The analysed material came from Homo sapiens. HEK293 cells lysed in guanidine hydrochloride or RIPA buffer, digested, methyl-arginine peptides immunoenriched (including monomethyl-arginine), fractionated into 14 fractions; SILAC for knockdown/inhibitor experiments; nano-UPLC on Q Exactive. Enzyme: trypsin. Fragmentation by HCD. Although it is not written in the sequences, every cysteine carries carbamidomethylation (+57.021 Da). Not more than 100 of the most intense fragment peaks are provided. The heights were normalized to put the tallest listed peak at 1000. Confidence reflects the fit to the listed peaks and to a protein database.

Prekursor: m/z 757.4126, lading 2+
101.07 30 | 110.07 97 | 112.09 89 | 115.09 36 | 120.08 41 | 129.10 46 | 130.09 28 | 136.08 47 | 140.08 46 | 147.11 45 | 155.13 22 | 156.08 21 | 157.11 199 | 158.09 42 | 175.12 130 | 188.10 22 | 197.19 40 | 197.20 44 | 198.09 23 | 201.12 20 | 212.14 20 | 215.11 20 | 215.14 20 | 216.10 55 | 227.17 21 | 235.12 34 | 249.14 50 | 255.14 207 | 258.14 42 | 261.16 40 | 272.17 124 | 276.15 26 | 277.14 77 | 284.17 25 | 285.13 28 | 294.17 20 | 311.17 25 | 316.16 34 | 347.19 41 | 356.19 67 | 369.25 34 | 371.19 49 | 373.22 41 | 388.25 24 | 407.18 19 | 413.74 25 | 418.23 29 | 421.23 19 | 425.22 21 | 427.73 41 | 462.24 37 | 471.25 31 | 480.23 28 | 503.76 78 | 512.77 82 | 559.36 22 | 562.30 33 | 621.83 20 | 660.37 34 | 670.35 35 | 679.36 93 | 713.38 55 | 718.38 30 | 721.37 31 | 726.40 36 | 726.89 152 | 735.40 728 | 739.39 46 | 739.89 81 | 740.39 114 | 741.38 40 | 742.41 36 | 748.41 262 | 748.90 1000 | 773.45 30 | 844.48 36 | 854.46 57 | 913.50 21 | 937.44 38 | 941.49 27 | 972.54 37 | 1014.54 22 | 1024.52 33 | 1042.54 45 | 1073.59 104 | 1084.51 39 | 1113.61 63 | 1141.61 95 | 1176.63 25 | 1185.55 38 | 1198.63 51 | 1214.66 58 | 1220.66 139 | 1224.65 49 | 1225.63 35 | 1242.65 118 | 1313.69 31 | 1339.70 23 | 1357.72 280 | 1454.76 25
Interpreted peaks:
y1 +R: 175.12
y2 +P: 272.17
y3 +T: 373.22
y6 +STV: 660.37
y7 +L: 773.45
y8 +A: 844.48
y9 +Q: 972.54
y10 +T: 1073.59
y11 +F: 1220.66
y12 +H: 1357.72
y12^2+: 679.36
b2 +RH: 294.17
b6: 741.38
b6^2+: 371.19
b7 +L: 854.46
b7^2+: 427.73
b8 +S: 941.49
b8^2+: 471.25
b9 +T: 1042.54
b10 +V: 1141.61
b11 +T: 1242.65
b11^2+: 621.83
b12 +P: 1339.70
y1-H2O: 157.11
y1-NH3: 158.09
y2-NH3: 255.14
y3-NH3: 356.19
y8-H2O^2+: 413.74
b2-H2O: 276.15
b2-NH3: 277.14
b8-H2O^2+: 462.24
b9-H2O: 1024.52
b9-H2O^2+: 512.77
b10-H2O^2+: 562.30
b11-H2O: 1224.65
b11-NH3: 1225.63
a6: 713.38
a8: 913.50
a9: 1014.54
a10: 1113.61
a11: 1214.66
parent-H2O^2+: 748.41
parent-NH3^2+: 748.90
int LS: 201.12
int HF: 285.13
immonium Q: 101.07
immonium H: 110.07
immonium R-NH3: 112.09
immonium F: 120.08
Top candidate: RHFTQALSTVTPR, probability 99%
PTMs: none
Chemical formula: C66H108N22O19
Calculated monoisotopic mass: 1512.8161 Da
Error: -3.6 ppm
Explained intensity: 62%
Backbone bonds with an ion: 12 of 12
Organism: Homo sapiens
Stretches of unproven order: none